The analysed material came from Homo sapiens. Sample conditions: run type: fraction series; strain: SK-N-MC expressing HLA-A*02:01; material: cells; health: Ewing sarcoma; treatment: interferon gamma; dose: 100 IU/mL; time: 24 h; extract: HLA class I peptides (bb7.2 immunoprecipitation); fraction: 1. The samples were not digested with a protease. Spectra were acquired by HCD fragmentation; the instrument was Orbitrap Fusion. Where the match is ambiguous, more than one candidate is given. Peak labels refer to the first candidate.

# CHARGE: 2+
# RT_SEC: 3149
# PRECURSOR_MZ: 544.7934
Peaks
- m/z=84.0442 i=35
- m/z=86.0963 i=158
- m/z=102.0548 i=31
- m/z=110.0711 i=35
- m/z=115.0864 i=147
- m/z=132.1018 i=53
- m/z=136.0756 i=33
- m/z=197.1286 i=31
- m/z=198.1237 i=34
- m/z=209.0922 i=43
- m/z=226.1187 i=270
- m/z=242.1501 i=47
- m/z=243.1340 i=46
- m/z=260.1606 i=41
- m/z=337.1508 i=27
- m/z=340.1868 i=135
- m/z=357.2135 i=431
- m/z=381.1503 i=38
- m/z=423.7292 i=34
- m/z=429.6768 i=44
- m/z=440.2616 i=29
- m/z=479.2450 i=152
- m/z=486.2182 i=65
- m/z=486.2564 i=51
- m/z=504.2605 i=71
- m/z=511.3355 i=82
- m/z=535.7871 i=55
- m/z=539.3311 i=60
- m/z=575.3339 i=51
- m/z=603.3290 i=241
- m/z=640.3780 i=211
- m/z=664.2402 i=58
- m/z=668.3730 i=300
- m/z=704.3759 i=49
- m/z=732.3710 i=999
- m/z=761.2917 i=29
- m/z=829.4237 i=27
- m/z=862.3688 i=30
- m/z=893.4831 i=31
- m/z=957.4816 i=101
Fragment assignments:
* 132.10 = y1 +I
* 260.16 = y2 +Q
* 357.21 = y3 +P
* 486.26 = y4 +E
* 504.26 = b4
* 603.33 = b5 +V
* 732.37 = b6 +E
* 829.42 = b7 +P
* 957.48 = b8 +Q
* 479.25 = b8(2+)
* 242.15 = y2-H2O
* 243.13 = y2-NH3
* 340.19 = y3-NH3
* 440.26 = b4-CH4SO
* 539.33 = b5-CH4SO
* 668.37 = b6-CH4SO
* 893.48 = b8-CH4SO
* 575.33 = a5
* 704.38 = a6
* 535.79 = prec-H2O(2+)
* 198.12 = int. PQ-CO
* 226.12 = int. PQ
* 84.04 = imm. E-H2O
* 86.10 = imm. L/I
* 102.05 = imm. E
Peptide: RM[+15.9949]SLVEPQI, confident
Modified residues: oxidation on M2 | Calculated monoisotopic mass: 1087.5696 Da | Precursor mass error: +2.4 ppm | Bonds covered: 5 of 8 | Precursor neutral mass: 1087.572 Da